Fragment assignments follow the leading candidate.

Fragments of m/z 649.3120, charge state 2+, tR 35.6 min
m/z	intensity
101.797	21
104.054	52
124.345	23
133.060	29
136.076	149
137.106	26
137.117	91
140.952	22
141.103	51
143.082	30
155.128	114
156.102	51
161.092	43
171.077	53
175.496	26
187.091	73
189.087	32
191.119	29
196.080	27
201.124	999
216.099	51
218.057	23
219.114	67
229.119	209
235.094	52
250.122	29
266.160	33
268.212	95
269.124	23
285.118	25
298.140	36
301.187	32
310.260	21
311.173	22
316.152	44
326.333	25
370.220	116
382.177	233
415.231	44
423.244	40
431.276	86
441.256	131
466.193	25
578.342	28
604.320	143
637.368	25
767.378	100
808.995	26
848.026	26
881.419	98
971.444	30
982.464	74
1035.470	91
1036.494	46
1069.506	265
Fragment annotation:
y(1)	155.128
y(3)	370.220
y(4)	441.256
y(5)	604.320
y(6)	767.378
y(7)	881.419
y(8)	982.464
y(9)	1069.506
b(2)	229.119
b(3)	316.152
y(1)-H2O	137.117
y(2)-NH3	266.160
y(4)-H2O	423.244
b(3)-H2O	298.140
a(2)	201.124
internal ST-CO	161.092
internal ST-H2O	171.077
internal ST	189.087
internal TN	216.099
internal STNY	466.193
immonium Y	136.076
Top candidate: DISTNYYASQK[+8.0142]
ID confidence: confident
Competing matches: none close
Elemental formula: C50[13C]6H84N12[15N]2O21; Precursor mass error: +1.3 ppm; Intensity explained: 65%; Organism: Homo sapiens; Precursor neutral mass: 1296.609 Da

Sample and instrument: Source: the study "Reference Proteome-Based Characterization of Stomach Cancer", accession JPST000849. Biological source: Homo sapiens. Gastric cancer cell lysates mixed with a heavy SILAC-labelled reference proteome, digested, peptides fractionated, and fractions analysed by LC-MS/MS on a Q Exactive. Enzyme: trypsin. Which instrument and fragmentation? Q Exactive and HCD.